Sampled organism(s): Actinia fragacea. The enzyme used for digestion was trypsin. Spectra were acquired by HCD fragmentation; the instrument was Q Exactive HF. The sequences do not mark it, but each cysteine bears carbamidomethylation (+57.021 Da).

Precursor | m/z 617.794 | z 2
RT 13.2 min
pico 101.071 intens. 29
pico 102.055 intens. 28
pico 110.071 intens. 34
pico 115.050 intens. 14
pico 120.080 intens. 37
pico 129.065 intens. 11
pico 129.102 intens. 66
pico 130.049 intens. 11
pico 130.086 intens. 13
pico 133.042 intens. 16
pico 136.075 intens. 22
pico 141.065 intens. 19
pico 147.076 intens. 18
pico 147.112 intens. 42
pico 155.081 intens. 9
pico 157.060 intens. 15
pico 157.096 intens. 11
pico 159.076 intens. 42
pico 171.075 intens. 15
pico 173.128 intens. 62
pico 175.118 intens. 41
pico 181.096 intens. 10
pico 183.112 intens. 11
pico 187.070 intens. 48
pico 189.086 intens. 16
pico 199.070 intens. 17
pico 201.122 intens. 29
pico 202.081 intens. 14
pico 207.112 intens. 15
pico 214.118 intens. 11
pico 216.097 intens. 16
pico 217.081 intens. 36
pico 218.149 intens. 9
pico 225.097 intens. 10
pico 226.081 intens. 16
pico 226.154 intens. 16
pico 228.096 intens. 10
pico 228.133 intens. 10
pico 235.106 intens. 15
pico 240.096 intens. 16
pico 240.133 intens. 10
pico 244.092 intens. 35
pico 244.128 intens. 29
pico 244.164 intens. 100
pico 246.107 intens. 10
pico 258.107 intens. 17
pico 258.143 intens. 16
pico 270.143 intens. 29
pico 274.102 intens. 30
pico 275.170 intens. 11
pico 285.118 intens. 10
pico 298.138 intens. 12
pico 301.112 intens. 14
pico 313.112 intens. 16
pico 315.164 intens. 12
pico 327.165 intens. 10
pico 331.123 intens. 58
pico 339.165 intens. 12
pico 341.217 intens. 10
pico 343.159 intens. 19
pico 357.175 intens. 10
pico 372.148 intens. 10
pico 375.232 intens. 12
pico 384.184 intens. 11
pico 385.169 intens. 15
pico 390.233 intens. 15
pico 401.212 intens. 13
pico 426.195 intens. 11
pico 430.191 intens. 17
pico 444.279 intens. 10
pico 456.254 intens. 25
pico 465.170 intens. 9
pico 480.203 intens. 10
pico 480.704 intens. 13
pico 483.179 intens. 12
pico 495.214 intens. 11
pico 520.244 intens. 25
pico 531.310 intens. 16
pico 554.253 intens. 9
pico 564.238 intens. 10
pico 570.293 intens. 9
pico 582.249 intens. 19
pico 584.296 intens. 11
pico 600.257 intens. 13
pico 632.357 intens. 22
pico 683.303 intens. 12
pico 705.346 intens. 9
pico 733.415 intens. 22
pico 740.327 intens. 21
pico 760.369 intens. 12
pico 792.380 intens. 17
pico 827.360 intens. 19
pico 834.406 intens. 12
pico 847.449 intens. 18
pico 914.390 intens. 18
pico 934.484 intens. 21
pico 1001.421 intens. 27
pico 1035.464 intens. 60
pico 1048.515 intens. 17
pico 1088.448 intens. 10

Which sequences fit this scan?
GENSNTTSSLPK (prob. 0.99)

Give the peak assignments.
102.055 (Imm-E); 129.102 (y1-H2O); 130.086 (y1-NH3); 147.112 (y1); 159.076 (a2); 187.070 (b2); 226.154 (y2-H2O); 244.164 (y2); 301.112 (b3); 444.279 (y4); 531.310 (y5); 632.357 (y6); 847.449 (y8); 934.484 (y9); 1048.515 (y10)

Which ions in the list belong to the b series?
b2 and b3.

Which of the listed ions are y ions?
y1, y2, y4, y5, y6, y8, y9 and y10.